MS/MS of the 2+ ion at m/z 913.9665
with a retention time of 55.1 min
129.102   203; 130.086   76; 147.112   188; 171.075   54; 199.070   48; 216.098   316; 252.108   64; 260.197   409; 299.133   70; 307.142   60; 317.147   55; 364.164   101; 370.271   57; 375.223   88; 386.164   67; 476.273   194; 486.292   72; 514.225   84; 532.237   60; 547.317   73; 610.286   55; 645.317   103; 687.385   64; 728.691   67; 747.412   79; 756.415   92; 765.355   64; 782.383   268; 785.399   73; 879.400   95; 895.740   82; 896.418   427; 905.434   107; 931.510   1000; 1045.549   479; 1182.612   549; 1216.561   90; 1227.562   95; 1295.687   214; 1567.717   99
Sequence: NTTSQIHNPSSLATDLK, probability 99%
Modified residues: none | Chemical formula: C76H127N23O29 | Precursor error: +0.8 ppm | Explained intensity: 83% | Bonds covered: 12 of 16 | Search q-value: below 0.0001 | Protein: Uncharacterized protein (MEDL_53270, A0A8S3UF80) | Precursor neutral mass: 1825.918 Da | Order not shown by the fragments: N1-T2, S4-Q5, P9-S10, S11-L12
Interpreted peaks: 129.102 [y(1)-H2O] | 130.086 [y(1)-NH3] | 147.112 [y(1)] | 199.070 [b(2)-NH3] | 216.098 [b(2)] | 252.108 [int. HN] | 260.197 [y(2)] | 299.133 [b(3)-H2O] | 317.147 [b(3)] | 375.223 [y(3)] | 386.164 [b(4)-H2O] | 476.273 [y(4)] | 514.225 [b(5)-H2O] | 532.237 [b(5)] | 547.317 [y(5)] | 645.317 [b(6)] | 747.412 [y(7)] | 765.355 [b(7)-NH3] | 782.383 [b(7)] | 879.400 [b(8)-NH3] | 896.418 [b(8)] | 931.510 [y(9)] | 1045.549 [y(10)] | 1182.612 [y(11)] | 1295.687 [y(12)] | 1567.717 [b(15)]

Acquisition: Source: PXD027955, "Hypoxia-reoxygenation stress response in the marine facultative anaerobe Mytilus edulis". The analysed material came from Mytilus edulis. Sample conditions: material: digestive gland mitochondria; extract: phosphoprotein enrichment; treatment: hypoxia-reoxygenation (10 min anoxia, 15 min reoxygenation). Proteolytic enzyme: trypsin. Instrument used: Q Exactive.